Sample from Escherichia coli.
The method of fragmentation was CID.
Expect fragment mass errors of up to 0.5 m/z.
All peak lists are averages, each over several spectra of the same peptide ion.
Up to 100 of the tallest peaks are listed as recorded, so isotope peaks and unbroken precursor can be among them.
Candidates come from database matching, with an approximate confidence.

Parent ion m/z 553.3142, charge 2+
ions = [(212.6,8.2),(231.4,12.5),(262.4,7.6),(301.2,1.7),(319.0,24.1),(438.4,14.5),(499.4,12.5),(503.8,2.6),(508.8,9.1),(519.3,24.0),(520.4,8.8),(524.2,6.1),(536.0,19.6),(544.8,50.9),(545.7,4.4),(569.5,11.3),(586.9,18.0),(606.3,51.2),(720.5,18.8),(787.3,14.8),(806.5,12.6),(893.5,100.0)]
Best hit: VLSSLSSLGSR (99%)
Calculated mass: 1104.6139 Da
Protein match: Putative gluconeogenesis factor (ybhK, P75767)
Protein positions: 24-34
Taxon: Escherichia coli
Residues whose order the peaks leave open: S4-L5, S7-L8, S10-R11
Peak identities: y2 262.4 | y3 319.0 | y5 519.3 | y6 606.3 | y8 806.5 | y9 893.5 | y10++ 503.8 | b8 787.3 | y3-H2O 301.2 | y9-H2O++ 438.4 | b6-H2O 569.5 | y5 iso1 520.4